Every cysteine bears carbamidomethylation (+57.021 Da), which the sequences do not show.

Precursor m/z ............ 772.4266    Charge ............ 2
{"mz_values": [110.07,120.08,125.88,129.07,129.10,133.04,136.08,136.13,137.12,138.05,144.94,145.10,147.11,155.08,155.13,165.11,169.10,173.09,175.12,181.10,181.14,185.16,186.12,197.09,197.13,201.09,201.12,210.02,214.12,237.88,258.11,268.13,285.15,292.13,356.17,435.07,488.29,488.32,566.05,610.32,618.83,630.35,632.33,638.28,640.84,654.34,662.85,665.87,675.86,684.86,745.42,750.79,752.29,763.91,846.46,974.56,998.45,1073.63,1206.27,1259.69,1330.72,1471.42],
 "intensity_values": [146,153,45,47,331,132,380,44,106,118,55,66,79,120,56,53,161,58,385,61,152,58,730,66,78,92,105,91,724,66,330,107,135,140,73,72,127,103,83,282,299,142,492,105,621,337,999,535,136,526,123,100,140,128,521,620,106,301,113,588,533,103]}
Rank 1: NVAGEVKTQEVTLR, probability 99%
PTMs: none
Molecular formula: C65H114N20O23
Monoisotopic mass: 1542.8366 Da
Backbone bonds with an ion: 8 of 13
Protein's organism: Homo sapiens
Precursor neutral mass: 1542.839 Da
Order taken from the database: N1-V2, G4-E5, Q9-E10, V11-L13
Explained peaks: 175.12 (y1), 488.32 (y4), 745.42 (y6), 846.46 (y7), 974.56 (y8), 1073.63 (y9), 1259.69 (y11), 630.35 (y11++), 1330.72 (y12), 665.87 (y12++), 214.12 (b2), 285.15 (b3), 197.09 (b2-NH3), 268.13 (b3-NH3), 186.12 (a2), 763.91 (parent-NH3++), 129.07 (internal-AG), 201.12 (internal-VT), 258.11 (internal-QE)

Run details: The sample was prepared from Homo sapiens. The sample: strain: MDA-MB-231; material: conditioned medium (secretome); method: SILAC, Q Exactive. The peptides come from proteins digested with trypsin. Acquired with HCD fragmentation.